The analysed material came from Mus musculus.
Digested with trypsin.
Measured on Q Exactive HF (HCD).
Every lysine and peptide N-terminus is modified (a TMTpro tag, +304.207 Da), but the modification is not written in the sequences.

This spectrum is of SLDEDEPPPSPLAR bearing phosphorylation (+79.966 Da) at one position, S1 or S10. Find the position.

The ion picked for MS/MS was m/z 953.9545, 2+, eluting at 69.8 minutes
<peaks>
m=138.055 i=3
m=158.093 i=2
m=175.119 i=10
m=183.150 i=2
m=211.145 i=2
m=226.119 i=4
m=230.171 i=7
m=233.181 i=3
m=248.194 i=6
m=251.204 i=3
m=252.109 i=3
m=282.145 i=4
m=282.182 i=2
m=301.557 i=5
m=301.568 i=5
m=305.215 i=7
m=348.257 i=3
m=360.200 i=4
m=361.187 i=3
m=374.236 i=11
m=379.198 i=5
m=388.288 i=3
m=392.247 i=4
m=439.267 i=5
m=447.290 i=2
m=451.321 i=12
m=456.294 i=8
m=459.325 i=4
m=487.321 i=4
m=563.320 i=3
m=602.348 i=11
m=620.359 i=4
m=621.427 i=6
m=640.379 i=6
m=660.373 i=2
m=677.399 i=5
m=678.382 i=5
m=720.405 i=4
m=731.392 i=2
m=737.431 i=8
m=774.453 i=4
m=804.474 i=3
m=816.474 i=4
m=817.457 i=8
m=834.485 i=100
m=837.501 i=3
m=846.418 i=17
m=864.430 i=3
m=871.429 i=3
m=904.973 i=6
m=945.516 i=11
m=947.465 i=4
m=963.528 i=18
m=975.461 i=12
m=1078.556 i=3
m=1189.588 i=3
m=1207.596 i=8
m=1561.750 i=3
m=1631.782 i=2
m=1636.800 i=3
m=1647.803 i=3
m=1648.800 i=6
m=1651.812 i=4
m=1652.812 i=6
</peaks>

Checked against y7 at 737.431, y8 at 834.485 and y9 at 963.528: S1 fits, no fit for S10. The peptide is S[Phospho]LDEDEPPPSPLAR, with the modification on S1.

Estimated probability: 0.90
Peak identities: 834.485 = y8, 963.528 = y9, 846.418 = b5-H3PO4, 975.461 = b6-H3PO4, 945.516 = y9-H2O, 602.348 = b3-H3PO4, 175.119 = y1, 817.457 = y8-NH3, 456.294 = y4, 737.431 = y7, 1207.596 = y11, 305.215 = intact tag, 904.973 = p-H3PO4++, 640.379 = y6, 439.267 = y4-NH3, 379.198 = int(PPPS), 720.405 = y7-NH3, 816.474 = y8-H2O, 487.321 = b2-H3PO4, 282.145 = int(PPS), 563.320 = int(PPSPLA), 1078.556 = y10, 1189.588 = y11-H2O, 731.392 = b4-H3PO4, 211.145 = int(PL), 282.182 = int(PLA), 183.150 = int(PL-CO), 158.093 = y1-NH3